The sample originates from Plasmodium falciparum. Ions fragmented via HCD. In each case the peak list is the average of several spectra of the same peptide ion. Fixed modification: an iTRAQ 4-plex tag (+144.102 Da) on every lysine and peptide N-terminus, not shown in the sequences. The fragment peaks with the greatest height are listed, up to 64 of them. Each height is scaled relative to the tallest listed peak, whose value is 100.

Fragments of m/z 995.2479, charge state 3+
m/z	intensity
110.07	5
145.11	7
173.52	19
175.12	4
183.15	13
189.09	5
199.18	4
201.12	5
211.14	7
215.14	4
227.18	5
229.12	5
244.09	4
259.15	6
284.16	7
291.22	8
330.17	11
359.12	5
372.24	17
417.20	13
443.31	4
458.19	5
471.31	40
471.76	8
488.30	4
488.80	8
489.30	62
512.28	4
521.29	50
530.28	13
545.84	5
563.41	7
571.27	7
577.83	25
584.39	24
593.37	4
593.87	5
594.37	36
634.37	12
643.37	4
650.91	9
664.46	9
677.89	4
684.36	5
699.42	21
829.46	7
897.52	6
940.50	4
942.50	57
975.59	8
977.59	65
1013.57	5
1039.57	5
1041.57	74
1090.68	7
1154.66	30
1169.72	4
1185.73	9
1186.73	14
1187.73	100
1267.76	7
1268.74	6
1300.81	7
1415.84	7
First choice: NLVIDENVILSTLDIPLPSETKK
Est. probability: 99%
Elemental formula: C126[13C]9H231N30[15N]3O41; Calculated monoisotopic mass: 2982.7218 Da; Explained intensity: 73%; Stretches of unproven order: E6-N7, L10-L13, P18-E20
Peak annotations: 145.11 = cleaved tag | 183.15 = int IP-CO | 189.09 = int ST | 199.18 = int IL-CO | 201.12 = int LS | 211.14 = int IP | 215.14 = int TL | 227.18 = int IL | 229.12 = int ID | 244.09 = int EN | 259.15 = b1 | 291.22 = y1 | 330.17 = int TLD | 359.12 = int DEN | 372.24 = b2 | 417.20 = int STLD | 443.31 = a3 | 458.19 = int DENV | 471.31 = b3 | 489.30 = y6^2+ | 545.84 = y7^2+ | 563.41 = y2 | 584.39 = b4 | 594.37 = y8^2+ | 650.91 = y9^2+ | 664.46 = y3 | 699.42 = b5 | 942.50 = b7 | 977.59 = y6 | 1013.57 = a8 | 1041.57 = b8 | 1090.68 = y7 | 1154.66 = b9 | 1169.72 = y8-H2O | 1187.73 = y8 | 1300.81 = y9 | 1415.84 = y10